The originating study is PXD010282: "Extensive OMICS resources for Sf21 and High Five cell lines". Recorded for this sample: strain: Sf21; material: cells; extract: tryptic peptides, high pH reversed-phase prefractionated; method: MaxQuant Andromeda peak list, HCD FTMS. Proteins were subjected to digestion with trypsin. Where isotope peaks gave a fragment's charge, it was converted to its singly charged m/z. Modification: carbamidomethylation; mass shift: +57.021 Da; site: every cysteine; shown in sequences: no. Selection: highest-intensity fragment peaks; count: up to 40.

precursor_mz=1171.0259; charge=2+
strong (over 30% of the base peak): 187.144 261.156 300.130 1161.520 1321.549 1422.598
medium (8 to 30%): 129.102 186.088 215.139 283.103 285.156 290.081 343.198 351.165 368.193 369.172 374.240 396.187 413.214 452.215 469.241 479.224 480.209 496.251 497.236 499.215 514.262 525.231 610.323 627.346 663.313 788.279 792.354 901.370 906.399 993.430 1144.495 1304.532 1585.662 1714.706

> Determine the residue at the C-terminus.
K, that is, lysine.

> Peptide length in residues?
Residues: 20.

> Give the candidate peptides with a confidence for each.
TIQGNIEYTCPASNECEINK
Certainty: 99%

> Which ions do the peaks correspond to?
y1-H2O 129.102 | QG internal 186.088 | a2 187.144 | b2 215.139 | y2 261.156 | GNI internal 285.156 | EC internal 290.081 | QGN internal 300.130 | b3 343.198 | y3 374.240 | IQGN internal 413.214 | b5-H2O 496.251 | b5-NH3 497.236 | PASNE internal 499.215 | b5 514.262 | b6-NH3 610.323 | b6 627.346 | y5 663.313 | y6 792.354 | y7 906.399 | y8 993.430 | y10-NH3 1144.495 | y10 1161.520 | y11-NH3 1304.532 | y11 1321.549 | y12 1422.598 | y13 1585.662 | y14 1714.706

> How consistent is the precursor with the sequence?
The calculated m/z equals 1171.0254; accordingly, the error equals +0.4 ppm.

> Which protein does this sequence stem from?
SFRICE_017292 (SFRICE_017292, A0A2H1V335, Spodoptera frugiperda), residues 158 to 177 (other genes whose proteins hold it: 1).

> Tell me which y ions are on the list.
y2, y3, y5, y6, y7, y8, y10, y11, y12, y13 and y14.

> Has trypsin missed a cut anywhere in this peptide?
There are none.